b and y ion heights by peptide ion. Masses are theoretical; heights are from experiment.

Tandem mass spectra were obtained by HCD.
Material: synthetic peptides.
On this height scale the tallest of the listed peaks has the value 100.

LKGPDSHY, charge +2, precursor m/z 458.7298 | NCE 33
182.081:6 y1
242.186:14 b2
299.208:3 b3
309.630:2 y5²⁺
319.140:27 y2
368.193:1 b7²⁺
402.188:33 y7²⁺
406.172:22 y3
511.287:1 b5
521.199:4 y4
618.252:15 y5
675.273:100 y6
735.378:2 b7
803.368:9 y7

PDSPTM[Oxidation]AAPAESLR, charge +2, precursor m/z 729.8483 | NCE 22
175.119:6 y1
213.087:19 b2
288.203:3 y2
300.119:35 b3
375.235:15 y3
498.219:3 b5
504.278:3 y4
580.292:93 y11²⁺
623.808:100 y12²⁺
645.255:14 b6
672.367:86 y6
681.322:9 y13²⁺
716.292:17 b7
743.405:38 y7
787.329:51 b8
814.442:27 y8
961.477:12 y9
1062.525:8 y10
1084.462:9 b11
1159.578:32 y11
1246.610:11 y12
1284.578:3 b13

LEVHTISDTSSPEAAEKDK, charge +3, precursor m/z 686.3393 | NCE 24
147.113:7 y1
243.134:22 b2
262.140:4 y2
342.202:4 b3
390.235:4 y3
444.227:100 y8²⁺
448.230:4 b8²⁺
479.261:9 b4
487.743:33 y9²⁺
498.753:11 b9²⁺
519.277:7 y4
531.259:11 y10²⁺
542.269:4 b10²⁺
580.309:7 b5
581.783:17 y11²⁺
590.314:13 y5
661.352:13 y6
682.812:13 y13²⁺
693.393:9 b6
698.833:4 b13²⁺
739.354:11 y14²⁺
780.425:4 b7
789.878:28 y15²⁺
790.394:26 y7
858.408:33 y16²⁺
887.447:72 y8
895.452:13 b8
907.942:20 y17²⁺
955.953:7 b18²⁺
974.479:9 y9
996.500:9 b9
1061.511:7 y10
1083.532:9 b10
1170.564:15 b11

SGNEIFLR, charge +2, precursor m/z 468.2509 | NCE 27
145.061:16 b2
175.119:19 y1
259.104:14 b3
288.203:16 y2
388.146:18 b4
396.224:4 y6²⁺
435.271:100 y3
501.230:3 b5
548.355:70 y4
677.398:39 y5
791.441:20 y6
848.462:8 y7